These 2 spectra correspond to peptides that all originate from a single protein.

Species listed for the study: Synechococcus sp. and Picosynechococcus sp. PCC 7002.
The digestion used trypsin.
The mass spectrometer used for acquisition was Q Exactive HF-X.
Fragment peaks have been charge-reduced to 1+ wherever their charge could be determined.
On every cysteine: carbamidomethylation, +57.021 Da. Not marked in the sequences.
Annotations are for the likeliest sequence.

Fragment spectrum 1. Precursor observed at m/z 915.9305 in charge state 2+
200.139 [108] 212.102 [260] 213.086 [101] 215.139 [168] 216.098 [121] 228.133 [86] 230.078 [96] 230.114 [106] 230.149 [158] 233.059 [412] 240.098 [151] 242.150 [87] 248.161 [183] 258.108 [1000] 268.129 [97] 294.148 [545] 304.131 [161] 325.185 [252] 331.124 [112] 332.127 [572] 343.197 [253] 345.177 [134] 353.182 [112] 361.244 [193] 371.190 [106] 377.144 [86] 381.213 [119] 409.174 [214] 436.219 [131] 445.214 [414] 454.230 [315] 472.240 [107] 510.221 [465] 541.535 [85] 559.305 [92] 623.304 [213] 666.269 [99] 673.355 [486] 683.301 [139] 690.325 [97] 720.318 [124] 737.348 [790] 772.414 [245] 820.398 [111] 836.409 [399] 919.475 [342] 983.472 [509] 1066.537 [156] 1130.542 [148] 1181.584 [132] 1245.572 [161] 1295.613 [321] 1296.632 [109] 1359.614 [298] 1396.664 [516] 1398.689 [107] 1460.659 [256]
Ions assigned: 294.148 is y2, 409.174 is y3, 510.221 is y4, 623.304 is y5, 737.348 is y6, 836.409 is y7, 983.472 is y8, 1130.542 is y9, 1245.572 is y10, 1359.614 is y11, 1460.659 is y12, 258.108 is b3, 371.190 is b4, 472.240 is b5, 230.149 is y2-CH4SO, 345.177 is y3-CH4SO, 559.305 is y5-CH4SO, 720.318 is y6-NH3, 772.414 is y7-CH4SO, 1181.584 is y10-CH4SO, 1295.613 is y11-CH4SO, 1396.664 is y12-CH4SO, 240.098 is b3-H2O, 353.182 is b4-H2O, 454.230 is b5-H2O, 683.301 is b7-H2O, 230.114 is a3, 343.197 is a4, 200.139 is internal NL-CO, 215.139 is internal LT, 216.098 is internal TN, 228.133 is internal NL, 230.078 is internal ND, 242.150 is internal GAL, 331.124 is internal TND, 377.144 is internal NDF
Top candidate: EGALTNDFFVNLTDM[Oxidation]K (99%)

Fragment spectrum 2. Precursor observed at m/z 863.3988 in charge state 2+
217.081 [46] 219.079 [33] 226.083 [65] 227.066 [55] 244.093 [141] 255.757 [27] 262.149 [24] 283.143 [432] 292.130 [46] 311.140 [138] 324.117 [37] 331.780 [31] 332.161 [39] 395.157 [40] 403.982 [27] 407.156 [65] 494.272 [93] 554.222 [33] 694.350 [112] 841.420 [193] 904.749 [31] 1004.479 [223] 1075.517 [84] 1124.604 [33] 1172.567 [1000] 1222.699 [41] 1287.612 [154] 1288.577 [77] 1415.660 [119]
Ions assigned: 494.272 is y4, 694.350 is y6, 841.420 is y7, 1004.479 is y8, 1075.517 is y9, 1172.567 is y10, 1287.612 is y11, 1415.660 is y12, 311.140 is b2, 554.222 is b4, 283.143 is a2, 244.093 is internal QD, 292.130 is internal YQ, 332.161 is internal PAY, 407.156 is internal YQD
Top candidate: FYQDPAYFAETFAR (99%)

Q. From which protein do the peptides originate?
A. Catalase-peroxidase (katG, B1XK45, Picosynechococcus sp.).

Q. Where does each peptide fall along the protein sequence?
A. FYQDPAYFAETFAR (396-409), EGALTNDFFVNLTDMK (636-651).

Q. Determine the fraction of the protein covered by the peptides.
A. 4% coverage, from 30 of 725 residues.